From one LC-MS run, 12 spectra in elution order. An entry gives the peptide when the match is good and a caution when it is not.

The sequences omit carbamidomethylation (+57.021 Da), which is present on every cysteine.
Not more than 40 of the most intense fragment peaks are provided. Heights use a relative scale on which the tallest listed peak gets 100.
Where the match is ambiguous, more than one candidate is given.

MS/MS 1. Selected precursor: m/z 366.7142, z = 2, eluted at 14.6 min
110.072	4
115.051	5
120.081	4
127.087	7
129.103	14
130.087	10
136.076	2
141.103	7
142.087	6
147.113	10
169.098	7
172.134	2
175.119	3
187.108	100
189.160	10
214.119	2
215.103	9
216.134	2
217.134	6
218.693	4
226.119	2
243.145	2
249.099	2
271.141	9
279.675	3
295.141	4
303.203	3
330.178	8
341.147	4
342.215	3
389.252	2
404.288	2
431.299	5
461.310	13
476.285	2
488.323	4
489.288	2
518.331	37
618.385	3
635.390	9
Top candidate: unassigned

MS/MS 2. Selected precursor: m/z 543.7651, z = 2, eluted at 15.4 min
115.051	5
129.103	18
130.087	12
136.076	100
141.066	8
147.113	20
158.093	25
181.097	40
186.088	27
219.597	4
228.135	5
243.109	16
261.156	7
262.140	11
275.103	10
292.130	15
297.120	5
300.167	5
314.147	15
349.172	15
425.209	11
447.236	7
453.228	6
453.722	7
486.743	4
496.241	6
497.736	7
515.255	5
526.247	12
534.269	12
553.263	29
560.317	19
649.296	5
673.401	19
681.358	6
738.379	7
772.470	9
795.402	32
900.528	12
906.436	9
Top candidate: YQK[+114.0429]GFSDK
Confidence in the match: 99%
Other possibilities: n/a
Mods: a diglycine remnant of ubiquitin on K3; Share of listed intensity explained: 54%
Peak annotations: {"136.076": "immonium Y", "795.402": "y6", "553.263": "y5", "147.113": "y1", "129.103": "y1-H2O", "292.130": "b2", "349.172": "y3", "130.087": "y1-NH3", "534.269": "b3", "262.140": "y2", "275.103": "b2-NH3", "906.436": "y7-NH3", "447.236": "K[+114.0429]GF internal", "453.722": "y7-NH3++", "453.228": "y7-H2O++", "496.241": "y4", "300.167": "K[+114.0429]G internal"}

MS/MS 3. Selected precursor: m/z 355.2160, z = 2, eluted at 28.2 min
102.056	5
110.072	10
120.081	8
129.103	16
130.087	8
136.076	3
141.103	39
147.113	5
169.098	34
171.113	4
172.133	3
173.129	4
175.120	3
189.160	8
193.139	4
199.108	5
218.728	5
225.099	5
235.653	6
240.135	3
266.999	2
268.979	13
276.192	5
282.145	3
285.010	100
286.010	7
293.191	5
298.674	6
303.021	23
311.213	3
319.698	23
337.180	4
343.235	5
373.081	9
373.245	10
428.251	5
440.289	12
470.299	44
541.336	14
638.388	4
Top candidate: APSPLPK
Confidence in the match: 30%
Other possibilities: something else (70%)
Peak annotations: {"141.103": "a2", "169.098": "b2", "319.698": "y6++", "129.103": "y1-H2O", "541.336": "y5", "130.087": "y1-NH3", "147.113": "y1", "638.388": "y6", "282.145": "PSP internal"}

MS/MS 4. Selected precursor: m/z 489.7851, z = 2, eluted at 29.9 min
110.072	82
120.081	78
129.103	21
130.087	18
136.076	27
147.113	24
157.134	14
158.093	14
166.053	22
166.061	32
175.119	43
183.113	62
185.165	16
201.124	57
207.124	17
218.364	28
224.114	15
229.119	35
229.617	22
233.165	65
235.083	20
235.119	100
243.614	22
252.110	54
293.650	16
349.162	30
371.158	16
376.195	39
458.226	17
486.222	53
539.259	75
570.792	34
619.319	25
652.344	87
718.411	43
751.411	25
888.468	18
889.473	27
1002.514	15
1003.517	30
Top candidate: FIK[+114.0429]ESLK
Confidence in the match: 45%
Other possibilities: something else (55%)
Peak annotations: {"120.081": "immonium F", "233.165": "a2", "718.411": "y5", "147.113": "y1", "129.103": "y1-H2O", "130.087": "y1-NH3"}
Probable second peptide in the scan: LDPHNHVLYSNR/3 at m/z 488.92, with y1 175.119, b2 229.119, y3 376.195, y4 539.259, y5 652.344, y6 751.411, y7 888.468, y8 1002.514

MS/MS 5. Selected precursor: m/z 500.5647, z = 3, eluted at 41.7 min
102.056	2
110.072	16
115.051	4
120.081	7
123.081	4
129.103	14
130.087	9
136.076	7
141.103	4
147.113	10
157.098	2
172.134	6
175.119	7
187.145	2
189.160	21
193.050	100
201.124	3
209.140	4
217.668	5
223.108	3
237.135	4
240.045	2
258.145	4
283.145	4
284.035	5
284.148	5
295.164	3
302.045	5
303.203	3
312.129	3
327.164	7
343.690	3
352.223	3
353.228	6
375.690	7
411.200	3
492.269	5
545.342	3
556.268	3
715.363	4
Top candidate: SPM[+15.9949]VGFDPPPHM[+15.9949]R
Confidence in the match: 50%
Other possibilities: LSGPSNSSMEDFTK (10%); something else (40%)
Peak annotations for the first candidate: {"110.072": "immonium H", "120.081": "immonium F", "175.119": "y1", "327.164": "y5++", "375.690": "y6++", "492.269": "y4-CH4SO", "295.164": "y5-CH4SO++", "343.690": "y6-CH4SO++", "556.268": "y4", "157.098": "a2"}

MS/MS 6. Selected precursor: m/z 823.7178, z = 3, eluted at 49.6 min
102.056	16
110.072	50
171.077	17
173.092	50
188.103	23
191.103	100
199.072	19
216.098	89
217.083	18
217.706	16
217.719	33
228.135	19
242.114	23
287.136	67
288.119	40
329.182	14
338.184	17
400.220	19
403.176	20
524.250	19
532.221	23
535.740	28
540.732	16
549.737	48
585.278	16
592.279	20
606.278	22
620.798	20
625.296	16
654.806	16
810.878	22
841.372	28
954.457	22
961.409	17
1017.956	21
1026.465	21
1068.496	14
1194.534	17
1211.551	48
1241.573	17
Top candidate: CK[+114.0429]ENLDSHLPPSQNTSELNTA
Confidence in the match: 90%
Other possibilities: n/a
Mods: a diglycine remnant of ubiquitin on K2; Share of listed intensity explained: 79%
Peak annotations: {"191.103": "y2", "216.098": "SQ internal", "287.136": "y3-H2O", "173.092": "y2-H2O", "110.072": "immonium H", "1211.551": "b9", "549.737": "b8++", "288.119": "y3-NH3", "188.103": "SQ-CO internal", "532.221": "b3", "606.278": "b9++", "810.878": "b13++", "1017.956": "b17-NH3++", "1026.465": "b17++", "403.176": "b2", "228.135": "NL internal", "400.220": "y4-H2O", "199.072": "SE-H2O internal", "524.250": "PPSQN internal", "217.083": "SE internal", "338.184": "SHL internal", "1194.534": "b9-NH3", "961.409": "b7", "1241.573": "y12-NH3", "102.056": "immonium E", "540.732": "b8-H2O++", "654.806": "b10++", "625.296": "PPSQNT internal", "329.182": "LNT internal"}

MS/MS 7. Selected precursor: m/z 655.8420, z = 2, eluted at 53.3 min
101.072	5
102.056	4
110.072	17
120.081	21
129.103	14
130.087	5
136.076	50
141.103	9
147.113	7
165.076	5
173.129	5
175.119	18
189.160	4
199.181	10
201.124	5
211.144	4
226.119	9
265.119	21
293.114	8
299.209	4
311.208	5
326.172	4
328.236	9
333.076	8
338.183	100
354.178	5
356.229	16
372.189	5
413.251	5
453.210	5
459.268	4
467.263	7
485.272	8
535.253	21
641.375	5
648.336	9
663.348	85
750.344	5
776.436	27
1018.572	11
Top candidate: YEK[+114.0429]LPLDYR
Confidence in the match: 99%
Other possibilities: n/a
Mods: a diglycine remnant of ubiquitin on K3; Share of listed intensity explained: 73%
Peak annotations: {"338.183": "y2", "663.348": "y5", "136.076": "immonium Y", "776.436": "y6", "265.119": "a2", "535.253": "b3", "175.119": "y1", "356.229": "K[+114.0429]L internal", "1018.572": "y7", "328.236": "K[+114.0429]L-CO internal", "648.336": "b4", "293.114": "b2", "485.272": "EK[+114.0429]L internal", "467.263": "EK[+114.0429]L-H2O internal", "372.189": "EK[+114.0429] internal", "453.210": "y3", "354.178": "EK[+114.0429]-H2O internal", "211.144": "LP internal", "102.056": "immonium E", "326.172": "PLD internal"}

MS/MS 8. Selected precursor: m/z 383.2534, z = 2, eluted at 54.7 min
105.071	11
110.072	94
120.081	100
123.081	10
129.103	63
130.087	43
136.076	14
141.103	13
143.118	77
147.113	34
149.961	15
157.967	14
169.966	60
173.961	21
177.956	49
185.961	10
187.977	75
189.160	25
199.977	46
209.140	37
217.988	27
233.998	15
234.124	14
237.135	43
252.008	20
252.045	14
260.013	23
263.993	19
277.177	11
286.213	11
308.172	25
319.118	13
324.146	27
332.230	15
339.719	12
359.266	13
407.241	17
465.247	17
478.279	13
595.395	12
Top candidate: unknown

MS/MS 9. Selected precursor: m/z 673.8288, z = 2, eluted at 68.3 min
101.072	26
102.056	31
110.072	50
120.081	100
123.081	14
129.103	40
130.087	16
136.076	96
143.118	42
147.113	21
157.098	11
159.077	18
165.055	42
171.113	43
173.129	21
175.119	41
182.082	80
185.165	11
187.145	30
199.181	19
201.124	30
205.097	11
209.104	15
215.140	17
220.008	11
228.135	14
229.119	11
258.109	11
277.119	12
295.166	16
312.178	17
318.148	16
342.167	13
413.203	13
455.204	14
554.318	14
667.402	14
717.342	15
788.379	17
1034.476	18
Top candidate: unidentified

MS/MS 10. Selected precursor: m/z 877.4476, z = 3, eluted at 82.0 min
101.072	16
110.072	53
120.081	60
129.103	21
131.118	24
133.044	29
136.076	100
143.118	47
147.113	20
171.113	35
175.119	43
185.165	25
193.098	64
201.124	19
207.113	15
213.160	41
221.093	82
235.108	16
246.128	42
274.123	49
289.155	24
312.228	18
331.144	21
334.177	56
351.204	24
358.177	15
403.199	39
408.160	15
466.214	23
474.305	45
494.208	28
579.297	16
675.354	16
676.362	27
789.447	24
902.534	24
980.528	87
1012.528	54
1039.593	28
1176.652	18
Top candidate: GYLCLPYM[+15.9949]ALQQHHLLSDVTVR
Confidence in the match: 99%
Other possibilities: n/a
Mods: oxidation on M8; Share of listed intensity explained: 66%
Peak annotations: {"136.076": "immonium Y", "980.528": "y17-CH4SO++", "221.093": "b2", "193.098": "a2", "334.177": "b3", "1012.528": "y17++", "110.072": "immonium H", "274.123": "LC internal", "474.305": "y4", "175.119": "y1", "246.128": "LC-CO internal", "133.044": "immonium C(cam)", "1039.593": "y9", "494.208": "b4", "676.362": "y6", "902.534": "y8", "789.447": "y7", "466.214": "a4", "201.124": "LS internal", "1176.652": "y10", "101.072": "immonium Q", "408.160": "PYM[+15.9949] internal"}

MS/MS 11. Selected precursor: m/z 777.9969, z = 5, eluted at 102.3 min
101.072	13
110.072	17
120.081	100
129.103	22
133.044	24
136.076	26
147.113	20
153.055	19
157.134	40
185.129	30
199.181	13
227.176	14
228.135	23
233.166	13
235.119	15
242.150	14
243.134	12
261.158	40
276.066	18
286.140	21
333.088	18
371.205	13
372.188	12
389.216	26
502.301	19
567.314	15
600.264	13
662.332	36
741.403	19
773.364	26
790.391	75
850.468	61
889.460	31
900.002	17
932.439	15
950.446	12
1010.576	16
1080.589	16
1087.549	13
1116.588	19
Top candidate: ALTGSEDYLLLACDGFFDVVPHQEVVGLVQSHLTR
Confidence in the match: 60%
Other possibilities: something else (40%)
Peak annotations: {"120.081": "immonium F", "850.468": "y15++", "157.134": "a2", "185.129": "b2", "136.076": "immonium Y", "133.044": "immonium C(cam)", "228.135": "VQ internal", "741.403": "y6", "333.088": "CDG internal", "276.066": "CD internal", "900.002": "y16++", "110.072": "immonium H", "1010.576": "y9", "1080.589": "y19++", "567.314": "y15+++", "235.119": "PH internal", "932.439": "b9-H2O", "227.176": "LL internal", "101.072": "immonium Q", "199.181": "LL-CO internal", "371.205": "y6++", "950.446": "b9"}

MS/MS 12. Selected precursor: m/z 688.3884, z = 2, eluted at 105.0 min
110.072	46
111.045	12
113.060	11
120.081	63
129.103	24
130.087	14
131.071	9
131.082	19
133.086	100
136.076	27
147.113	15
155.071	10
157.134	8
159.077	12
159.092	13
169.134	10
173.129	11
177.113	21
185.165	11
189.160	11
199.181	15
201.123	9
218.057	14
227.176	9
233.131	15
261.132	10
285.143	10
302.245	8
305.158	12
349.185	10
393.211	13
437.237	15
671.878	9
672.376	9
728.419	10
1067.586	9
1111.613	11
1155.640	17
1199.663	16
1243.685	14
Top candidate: no peptide assigned

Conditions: The origin of the sample is Homo sapiens. Sample conditions: strain: U2OS; material: cells; treatment: MG132 (proteasome inhibitor); dose: 10 µM; time: 4 h; medium: DMEM with 10% fetal bovine serum; extract: diGly (K-ε-GG) antibody enrichment; fraction: pool P1. The proteins were cleaved with trypsin. Fragmentation by HCD; spectra measured on Q Exactive.